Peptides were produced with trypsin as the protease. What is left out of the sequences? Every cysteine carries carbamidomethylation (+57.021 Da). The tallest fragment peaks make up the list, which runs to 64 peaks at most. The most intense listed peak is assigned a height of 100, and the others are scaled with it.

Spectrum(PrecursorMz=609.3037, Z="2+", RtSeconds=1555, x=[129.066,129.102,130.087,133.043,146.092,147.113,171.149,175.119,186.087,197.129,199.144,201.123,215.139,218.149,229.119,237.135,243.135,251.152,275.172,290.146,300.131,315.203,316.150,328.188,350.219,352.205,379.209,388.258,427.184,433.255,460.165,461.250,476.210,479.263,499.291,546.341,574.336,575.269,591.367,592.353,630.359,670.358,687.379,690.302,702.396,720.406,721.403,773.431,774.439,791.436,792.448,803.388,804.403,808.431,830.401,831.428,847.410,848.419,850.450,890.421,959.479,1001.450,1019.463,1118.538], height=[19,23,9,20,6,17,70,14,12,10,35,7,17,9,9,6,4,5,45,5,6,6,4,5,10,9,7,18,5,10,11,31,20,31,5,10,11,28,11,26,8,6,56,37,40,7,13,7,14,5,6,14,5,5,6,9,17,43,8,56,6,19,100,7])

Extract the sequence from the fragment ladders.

A precursor at m/z 609.3037 with charge 2+ means a neutral mass of 1216.593 Da.

y ions: C-terminus first, starting mass water plus a proton (19.018):
y1 175.119: +156.101 = R
y2 290.146: +115.027 = D
y(n) 476.210: +186.064 = a gap that fits W, or A + D, or E + G (order open)
y(n) 690.302: +214.092 = a gap that fits D + V (order open)
y(n) 803.388: +113.086 = L/I
y(n) 890.421: +87.033 = S
y(n) 1019.463: +129.042 = E
y(n) 1118.538: +99.075 = V
Between the last y ion and the whole peptide (MH+): 99.06 = V

Starting from a proton (1.007), the b series reads from the N-terminus:
b2 199.144: +198.137 = a mass that would fit V + V
b3 328.188: +129.044 = E

What the steps support is VVESL<gap 214.092><gap 186.064>DR; they leave the rest open. I and L are not distinguished.

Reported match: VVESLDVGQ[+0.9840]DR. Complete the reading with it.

DV accounts for the 214.092 gap (calc. 214.095).
GQ[+0.9840] accounts for the 186.064 gap (calc. 186.064).
Whole peptide: calculated 1216.594 Da, measured 1216.593.

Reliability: 0.98
Identified fragments: a2 (171.149), y1 (175.119), b2 (199.144), y2 (290.146), int VES (316.150), b3 (328.188), y4 (476.210), y6 (690.302), y7 (803.388), y8 (890.421), y9-H2O (1001.450), y9 (1019.463), y10 (1118.538)